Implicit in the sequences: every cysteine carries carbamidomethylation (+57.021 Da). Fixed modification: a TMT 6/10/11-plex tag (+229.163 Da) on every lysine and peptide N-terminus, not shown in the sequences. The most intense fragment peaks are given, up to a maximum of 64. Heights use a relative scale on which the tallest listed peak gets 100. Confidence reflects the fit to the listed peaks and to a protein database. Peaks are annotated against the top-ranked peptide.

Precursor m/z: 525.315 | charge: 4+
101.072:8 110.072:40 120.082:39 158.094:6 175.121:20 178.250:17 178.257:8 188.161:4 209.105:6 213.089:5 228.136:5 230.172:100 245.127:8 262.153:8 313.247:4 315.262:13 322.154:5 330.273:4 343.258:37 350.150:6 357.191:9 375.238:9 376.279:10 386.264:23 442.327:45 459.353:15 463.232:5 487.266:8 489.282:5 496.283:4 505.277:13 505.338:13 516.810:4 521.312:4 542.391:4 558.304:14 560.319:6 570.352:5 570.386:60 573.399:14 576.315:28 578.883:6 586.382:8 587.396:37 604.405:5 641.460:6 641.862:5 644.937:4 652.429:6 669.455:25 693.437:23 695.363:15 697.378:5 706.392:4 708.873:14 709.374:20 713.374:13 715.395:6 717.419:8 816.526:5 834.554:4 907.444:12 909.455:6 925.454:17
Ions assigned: {"y1": 175.12, "y2": 262.15, "y3": 375.24, "y4": 489.28, "y5": 560.32, "y6": 713.37, "y6(2+)": 357.19, "y8": 925.45, "y8(2+)": 463.23, "y9(2+)": 641.86, "y10(2+)": 715.40, "b1": 343.26, "b2": 442.33, "b3": 570.39, "b4": 669.46, "b5": 816.53, "b6(2+)": 587.40, "b8(2+)": 693.44, "y1-NH3": 158.09, "y2-NH3": 245.13, "y6-H2O": 695.36, "y8-H2O": 907.44, "y10-H2O(2+)": 706.39, "b4-NH3": 652.43, "b6-NH3(2+)": 578.88, "a1": 315.26, "a3": 542.39, "a4": 641.46, "internal PD": 213.09, "internal VQ": 228.14, "internal FK": 505.34, "internal KPD": 570.35, "internal VFK": 604.41, "internal FKPD": 717.42, "imm. Q": 101.07, "imm. H": 110.07, "imm. F": 120.08, "cleaved tag": 230.17}
Putative IDs:
1. IVQVFKPDH[Oxidation]ANISR [45%]
Measured neutral mass: 2097.231 Da

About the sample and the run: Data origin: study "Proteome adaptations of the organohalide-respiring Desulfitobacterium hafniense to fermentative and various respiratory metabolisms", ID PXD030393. The biological material was derived from Desulfitobacterium hafniense DCB-2. The sample: strain: DCB-2; material: cells; extract: OFF-Gel peptide fraction; fraction: 11. Peptides were generated by digestion with trypsin. Acquired on Orbitrap Fusion Lumos with HCD.